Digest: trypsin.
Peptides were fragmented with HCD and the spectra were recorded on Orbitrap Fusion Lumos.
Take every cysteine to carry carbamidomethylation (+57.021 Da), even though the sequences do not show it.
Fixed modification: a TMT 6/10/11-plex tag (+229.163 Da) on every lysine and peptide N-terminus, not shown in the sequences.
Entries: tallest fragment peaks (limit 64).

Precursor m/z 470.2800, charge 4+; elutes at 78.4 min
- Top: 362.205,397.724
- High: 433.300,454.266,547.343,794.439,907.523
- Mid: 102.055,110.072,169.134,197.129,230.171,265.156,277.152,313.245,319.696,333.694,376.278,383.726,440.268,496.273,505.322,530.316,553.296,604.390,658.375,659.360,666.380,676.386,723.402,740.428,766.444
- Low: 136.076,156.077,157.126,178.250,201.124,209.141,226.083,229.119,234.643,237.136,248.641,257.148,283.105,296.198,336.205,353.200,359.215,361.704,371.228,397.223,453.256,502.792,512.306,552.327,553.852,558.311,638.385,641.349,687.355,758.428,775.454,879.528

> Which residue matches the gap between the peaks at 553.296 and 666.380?
The step is 113.084; leucine or isoleucine (L/I) has residue mass 113.084 and matches it.

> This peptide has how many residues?
Number of residues: 14.

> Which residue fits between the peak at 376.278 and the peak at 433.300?
Measured gap 57.022 versus residue mass 57.021: a match to glycine (G).

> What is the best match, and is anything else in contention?
- EHGIGALPVVENGK [0.99]

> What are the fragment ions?
y1 = 376.278, y2 = 433.300, y3 = 547.343, y4 = 676.386, y5 = 775.454, b1 = 359.215, b2 = 496.273, b2^2+ = 248.641, b3 = 553.296, b3^2+ = 277.152, b4 = 666.380, b4^2+ = 333.694, b5 = 723.402, b5^2+ = 362.205, b6 = 794.439, b6^2+ = 397.724, b7 = 907.523, b7^2+ = 454.266, b8^2+ = 502.792, b9^2+ = 552.327, y3-NH3 = 530.316, y4-H2O = 658.375, y4-NH3 = 659.360, y5-NH3 = 758.428, b5-H2O^2+ = 353.200, a4 = 638.385, a6 = 766.444, a7 = 879.528, int PV-CO = 169.134, int PV = 197.129, int VE-CO = 201.124, int VE = 229.119, int PVV = 296.198, immonium E = 102.055, immonium H = 110.072, tag ion = 230.171